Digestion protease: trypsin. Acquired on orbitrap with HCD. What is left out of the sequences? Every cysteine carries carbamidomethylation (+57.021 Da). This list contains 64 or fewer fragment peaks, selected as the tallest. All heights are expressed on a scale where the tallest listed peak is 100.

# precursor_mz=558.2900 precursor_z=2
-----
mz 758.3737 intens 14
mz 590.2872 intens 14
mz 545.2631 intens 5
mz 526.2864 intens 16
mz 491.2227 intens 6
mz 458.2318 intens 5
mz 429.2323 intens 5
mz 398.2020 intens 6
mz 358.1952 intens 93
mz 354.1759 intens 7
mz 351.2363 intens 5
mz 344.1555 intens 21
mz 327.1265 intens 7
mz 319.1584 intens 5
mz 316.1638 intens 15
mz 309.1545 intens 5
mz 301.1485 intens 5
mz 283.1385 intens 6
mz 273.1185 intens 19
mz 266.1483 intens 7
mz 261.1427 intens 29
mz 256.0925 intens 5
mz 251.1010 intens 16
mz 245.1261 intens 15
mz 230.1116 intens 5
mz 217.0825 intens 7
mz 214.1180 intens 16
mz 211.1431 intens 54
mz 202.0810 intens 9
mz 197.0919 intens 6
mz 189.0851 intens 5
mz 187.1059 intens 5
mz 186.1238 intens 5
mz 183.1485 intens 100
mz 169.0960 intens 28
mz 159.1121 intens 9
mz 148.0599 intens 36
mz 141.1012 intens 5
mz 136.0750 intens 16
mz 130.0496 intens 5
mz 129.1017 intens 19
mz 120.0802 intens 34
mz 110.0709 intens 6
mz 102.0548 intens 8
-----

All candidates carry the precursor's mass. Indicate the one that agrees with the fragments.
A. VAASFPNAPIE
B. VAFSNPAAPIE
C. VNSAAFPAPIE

C; VNSAAFPAPIE. b and y ion matches: 5 for A, 5 for B and 9 for C.

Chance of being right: 99%
Assignments:
E immonium: 102.05
F immonium: 120.08
y1-H2O: 130.05
internal-PA-CO: 141.10
y1: 148.06
internal-PA: 169.10
internal-PI-CO: 183.15
a2: 186.12
b2-NH3: 197.09
internal-NS: 202.08
internal-PI: 211.14
b2: 214.12
internal-SAA: 230.11
internal-FP: 245.13
y2: 261.14
internal-PAP: 266.15
internal-NSA: 273.12
b3-H2O: 283.14
b3: 301.15
internal-AFP: 316.16
internal-NSAA: 344.16
b4-H2O: 354.18
y3: 358.20
y4: 429.23
y5: 526.29
b6: 590.29
b8: 758.37